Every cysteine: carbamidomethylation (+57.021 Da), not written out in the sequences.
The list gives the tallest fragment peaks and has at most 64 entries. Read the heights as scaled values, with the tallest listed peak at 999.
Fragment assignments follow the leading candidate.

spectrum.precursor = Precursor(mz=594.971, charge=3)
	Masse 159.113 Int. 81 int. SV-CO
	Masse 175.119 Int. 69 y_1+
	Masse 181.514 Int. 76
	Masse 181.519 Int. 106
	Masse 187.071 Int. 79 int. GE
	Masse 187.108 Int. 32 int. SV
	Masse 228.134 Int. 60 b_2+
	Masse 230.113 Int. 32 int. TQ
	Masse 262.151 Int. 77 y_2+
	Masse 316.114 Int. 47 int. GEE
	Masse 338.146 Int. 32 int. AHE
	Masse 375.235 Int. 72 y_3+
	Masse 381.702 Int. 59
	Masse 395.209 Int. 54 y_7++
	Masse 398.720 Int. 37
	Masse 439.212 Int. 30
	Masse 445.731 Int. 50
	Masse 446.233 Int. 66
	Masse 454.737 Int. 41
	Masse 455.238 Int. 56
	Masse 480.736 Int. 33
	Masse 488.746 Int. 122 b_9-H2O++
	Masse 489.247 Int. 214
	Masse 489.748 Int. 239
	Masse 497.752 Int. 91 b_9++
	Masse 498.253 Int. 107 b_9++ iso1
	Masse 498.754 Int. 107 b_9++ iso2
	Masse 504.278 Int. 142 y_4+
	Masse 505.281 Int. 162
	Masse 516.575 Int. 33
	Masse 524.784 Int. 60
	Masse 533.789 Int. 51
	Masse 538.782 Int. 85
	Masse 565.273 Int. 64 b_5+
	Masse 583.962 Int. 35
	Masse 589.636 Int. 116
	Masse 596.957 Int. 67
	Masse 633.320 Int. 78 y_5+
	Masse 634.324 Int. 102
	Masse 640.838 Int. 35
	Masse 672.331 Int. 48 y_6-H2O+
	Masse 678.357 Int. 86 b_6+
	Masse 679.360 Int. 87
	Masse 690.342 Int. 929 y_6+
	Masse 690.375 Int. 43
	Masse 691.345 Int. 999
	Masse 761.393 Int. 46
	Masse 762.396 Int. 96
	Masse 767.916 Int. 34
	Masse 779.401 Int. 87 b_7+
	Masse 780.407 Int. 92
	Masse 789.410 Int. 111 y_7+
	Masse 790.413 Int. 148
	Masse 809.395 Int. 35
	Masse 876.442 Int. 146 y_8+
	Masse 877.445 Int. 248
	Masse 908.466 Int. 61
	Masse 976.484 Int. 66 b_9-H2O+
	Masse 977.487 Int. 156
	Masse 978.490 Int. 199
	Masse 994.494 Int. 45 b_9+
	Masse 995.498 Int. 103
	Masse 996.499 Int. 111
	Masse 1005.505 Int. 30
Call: VQAHELTQSVGEEISR - 99%
Modified residues: none
Molecular formula: C74H123N23O28
Monoisotopic mass: 1781.8908 Da
Intensity explained: 40%
Bond coverage: 12 of 15
Measured neutral mass: 1781.891 Da

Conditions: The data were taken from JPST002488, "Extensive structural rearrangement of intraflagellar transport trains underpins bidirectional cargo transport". Taxonomy: Chlamydomonas reinhardtii. Experimental condition: strain: CC-4422 (dhc1b-3, mt+); genotype: dhc1b-3 temperature-sensitive dynein-2 heavy chain mutant; material: cilia; treatment: 34 °C for 10 hours, in situ DSSO cross-linking; medium: Tris-acetate-phosphate (TAP); extract: DSSO cross-linked peptides, size exclusion chromatography fraction; fraction: SEC C4. Digestion enzyme: trypsin. The instrument was Orbitrap Eclipse.